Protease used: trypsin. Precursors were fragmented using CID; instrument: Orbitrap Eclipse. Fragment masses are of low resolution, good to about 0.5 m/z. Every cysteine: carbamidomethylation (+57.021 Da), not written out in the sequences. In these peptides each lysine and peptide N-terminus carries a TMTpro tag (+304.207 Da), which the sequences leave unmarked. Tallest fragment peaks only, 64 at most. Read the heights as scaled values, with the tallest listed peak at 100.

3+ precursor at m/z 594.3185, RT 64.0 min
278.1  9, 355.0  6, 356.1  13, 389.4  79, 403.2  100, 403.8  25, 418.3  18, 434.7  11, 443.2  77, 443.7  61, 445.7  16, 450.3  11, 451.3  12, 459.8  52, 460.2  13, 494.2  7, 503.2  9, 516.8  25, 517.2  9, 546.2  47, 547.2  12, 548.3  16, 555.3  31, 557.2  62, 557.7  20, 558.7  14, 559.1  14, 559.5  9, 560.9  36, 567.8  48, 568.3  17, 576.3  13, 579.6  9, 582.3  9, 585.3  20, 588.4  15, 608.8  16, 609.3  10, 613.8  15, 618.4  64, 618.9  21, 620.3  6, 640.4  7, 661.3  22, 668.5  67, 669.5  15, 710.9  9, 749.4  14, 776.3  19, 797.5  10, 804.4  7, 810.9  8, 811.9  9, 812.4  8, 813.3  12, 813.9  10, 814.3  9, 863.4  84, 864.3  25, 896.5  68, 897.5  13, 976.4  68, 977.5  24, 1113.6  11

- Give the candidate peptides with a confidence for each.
  LHLHLSDDQGWR
Certainty: 99%

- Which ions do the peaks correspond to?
  546.2 is y4, 661.3 is y5, 776.3 is y6, 863.4 is y7, 976.4 is y8, 1113.6 is y9, 557.2 is y9²⁺, 613.8 is y10²⁺, 555.3 is b2, 278.1 is b2²⁺, 668.5 is b3, 403.2 is b4²⁺, 459.8 is b5²⁺, 503.2 is b6²⁺, 560.9 is b7²⁺, 618.4 is b8²⁺, 710.9 is b10²⁺, 804.4 is b11²⁺, 494.2 is b6-H2O²⁺, 609.3 is b8-H2O²⁺, 640.4 is a3, 418.3 is y3 or b1, 588.4 is prec-H2O³⁺, 547.2 is y4 isotope, 669.5 is b3 isotope, 864.3 is y7 isotope, 977.5 is y8 isotope

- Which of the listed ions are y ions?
  y4, y5, y6, y7, y8, y9 and y10.